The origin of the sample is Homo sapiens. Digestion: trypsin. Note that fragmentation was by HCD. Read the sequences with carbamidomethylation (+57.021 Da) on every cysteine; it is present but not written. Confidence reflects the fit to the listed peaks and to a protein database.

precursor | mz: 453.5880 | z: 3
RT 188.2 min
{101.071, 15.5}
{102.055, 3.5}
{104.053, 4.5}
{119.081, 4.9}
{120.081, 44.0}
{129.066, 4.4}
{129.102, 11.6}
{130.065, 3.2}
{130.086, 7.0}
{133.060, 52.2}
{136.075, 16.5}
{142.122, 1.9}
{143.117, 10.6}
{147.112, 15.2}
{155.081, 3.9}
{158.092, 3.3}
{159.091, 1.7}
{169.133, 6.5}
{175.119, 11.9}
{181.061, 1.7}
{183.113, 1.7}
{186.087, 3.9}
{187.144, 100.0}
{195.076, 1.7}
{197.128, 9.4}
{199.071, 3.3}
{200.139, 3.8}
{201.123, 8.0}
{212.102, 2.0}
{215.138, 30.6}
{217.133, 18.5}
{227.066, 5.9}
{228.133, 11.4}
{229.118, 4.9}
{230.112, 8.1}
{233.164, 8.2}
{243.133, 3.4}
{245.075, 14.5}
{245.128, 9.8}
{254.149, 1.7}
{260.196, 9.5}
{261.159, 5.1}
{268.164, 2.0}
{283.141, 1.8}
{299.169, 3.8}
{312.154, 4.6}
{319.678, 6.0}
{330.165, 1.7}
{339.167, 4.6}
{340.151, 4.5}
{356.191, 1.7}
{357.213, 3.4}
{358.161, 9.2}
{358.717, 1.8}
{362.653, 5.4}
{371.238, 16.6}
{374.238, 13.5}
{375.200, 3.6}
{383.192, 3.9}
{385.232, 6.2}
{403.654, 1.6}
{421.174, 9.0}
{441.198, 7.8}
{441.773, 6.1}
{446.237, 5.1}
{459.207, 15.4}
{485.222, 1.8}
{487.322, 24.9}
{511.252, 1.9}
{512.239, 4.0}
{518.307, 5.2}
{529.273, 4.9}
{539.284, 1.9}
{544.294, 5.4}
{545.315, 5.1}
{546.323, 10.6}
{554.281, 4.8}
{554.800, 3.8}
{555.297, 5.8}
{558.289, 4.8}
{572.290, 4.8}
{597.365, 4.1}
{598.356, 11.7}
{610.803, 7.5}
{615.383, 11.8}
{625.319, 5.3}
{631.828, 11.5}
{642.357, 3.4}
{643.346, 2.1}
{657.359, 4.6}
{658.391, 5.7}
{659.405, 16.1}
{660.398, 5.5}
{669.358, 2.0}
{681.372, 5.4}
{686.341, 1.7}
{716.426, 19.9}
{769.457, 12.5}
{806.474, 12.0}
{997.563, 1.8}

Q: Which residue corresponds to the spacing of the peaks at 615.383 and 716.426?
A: With a residue mass of 101.048, threonine (T) matches the gap of 101.043.

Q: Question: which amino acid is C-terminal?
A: Lysine, i.e. K.

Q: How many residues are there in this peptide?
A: Peptide length = 12 residues.

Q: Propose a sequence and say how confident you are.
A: TIEDLATQLNLK [almost certain, 99%]

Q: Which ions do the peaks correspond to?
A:
101.071	imm Q
102.055	imm E
129.102	y1-H2O
130.086	y1-NH3
147.112	y1
187.144	a2
197.128	b2-H2O
215.138	b2
260.196	y2
340.151	internal-IED-H2O
356.191	internal-QLN
357.213	y3-NH3
358.161	internal-IED
358.717	y6²⁺
374.238	y3
385.232	y7-H2O²⁺
441.198	b4-H2O
441.773	y8-H2O²⁺
459.207	b4
487.322	y4
544.294	a5
554.281	b5-H2O
572.290	b5
598.356	y5-NH3
615.383	y5
625.319	b6-H2O
716.426	y6
769.457	y7-H2O
997.563	y9-H2O